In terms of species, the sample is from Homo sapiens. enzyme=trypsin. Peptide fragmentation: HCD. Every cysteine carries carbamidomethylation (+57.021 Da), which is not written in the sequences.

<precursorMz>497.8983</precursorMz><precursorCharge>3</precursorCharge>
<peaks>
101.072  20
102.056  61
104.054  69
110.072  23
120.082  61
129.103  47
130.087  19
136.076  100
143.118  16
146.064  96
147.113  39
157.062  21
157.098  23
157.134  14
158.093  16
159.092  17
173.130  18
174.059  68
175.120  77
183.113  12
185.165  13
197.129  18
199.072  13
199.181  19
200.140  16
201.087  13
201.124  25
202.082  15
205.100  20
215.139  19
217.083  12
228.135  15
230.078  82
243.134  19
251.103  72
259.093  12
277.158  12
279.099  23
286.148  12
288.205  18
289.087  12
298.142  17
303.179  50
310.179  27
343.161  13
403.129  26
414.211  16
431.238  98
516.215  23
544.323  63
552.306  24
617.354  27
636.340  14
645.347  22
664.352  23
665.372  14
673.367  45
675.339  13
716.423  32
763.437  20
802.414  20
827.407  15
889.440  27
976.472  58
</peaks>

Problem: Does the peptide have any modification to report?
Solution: Yes; acetylation on the N-terminus.

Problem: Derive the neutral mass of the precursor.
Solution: In daltons, 1490.673, from (m/z − 1.00728) × 3.

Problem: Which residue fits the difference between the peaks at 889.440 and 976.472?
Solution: The two peaks differ by 87.032; this matches serine (S), residue mass 87.032.

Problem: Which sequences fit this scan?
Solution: [Acetyl]-MDNLSSEEIQQR
Confidence: high, 99%

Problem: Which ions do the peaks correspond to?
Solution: y3 431.24; a1 146.06; y1 175.12; imm(M) 104.05; b1 174.06; y4 544.32; imm(E) 102.06; y8 976.47; y2 303.18; y5 673.37; y7 889.44; b3 403.13; b4 516.22; y6 802.41; imm(Q) 101.07; y1-NH3 158.09; y3-NH3 414.21; int. DNL 343.16; b2 289.09

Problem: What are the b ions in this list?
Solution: b1, b2, b3 and b4.

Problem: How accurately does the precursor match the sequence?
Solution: Theory gives m/z 497.8963; the error is then +4.0 ppm.

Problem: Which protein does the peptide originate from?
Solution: Synaptosomal-associated protein 23 (SNAP23, O00161), residues 1 to 12.